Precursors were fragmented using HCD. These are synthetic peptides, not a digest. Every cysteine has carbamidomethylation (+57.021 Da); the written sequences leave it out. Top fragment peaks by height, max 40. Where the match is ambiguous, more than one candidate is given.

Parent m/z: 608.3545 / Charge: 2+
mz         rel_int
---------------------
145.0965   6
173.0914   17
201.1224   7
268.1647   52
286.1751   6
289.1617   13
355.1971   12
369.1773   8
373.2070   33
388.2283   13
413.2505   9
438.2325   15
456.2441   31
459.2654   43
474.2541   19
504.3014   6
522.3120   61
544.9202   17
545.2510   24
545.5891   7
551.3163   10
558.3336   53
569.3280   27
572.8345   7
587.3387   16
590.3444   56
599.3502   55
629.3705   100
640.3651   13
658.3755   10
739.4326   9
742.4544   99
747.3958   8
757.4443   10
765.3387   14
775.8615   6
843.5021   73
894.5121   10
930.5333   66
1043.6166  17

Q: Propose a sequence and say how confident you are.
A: ATLSTLAVAVNR
Certainty: very high, 99%

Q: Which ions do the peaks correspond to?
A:
mz,ion
145.0965,a2
173.0914,b2
201.1224,LS internal
268.1647,b3-H2O
286.1751,b3
289.1617,y2
355.1971,b4-H2O
373.2070,b4
388.2283,y3
413.2505,y8-H2O++
456.2441,b5-H2O
459.2654,y4
474.2541,b5
522.3120,y10++
558.3336,y5
569.3280,b6-H2O
572.8345,y11++
587.3387,b6
599.3502,prec-H2O++
629.3705,y6
640.3651,b7-H2O
658.3755,b7
739.4326,b8-H2O
742.4544,y7
757.4443,b8
843.5021,y8
930.5333,y9
1043.6166,y10

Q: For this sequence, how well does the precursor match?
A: theoretical_mz=608.3564; error=-3.2 ppm.

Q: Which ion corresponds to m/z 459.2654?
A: That's y4 at m/z 459.2654, in other words the last 4 residues (AVNR), charge 1+.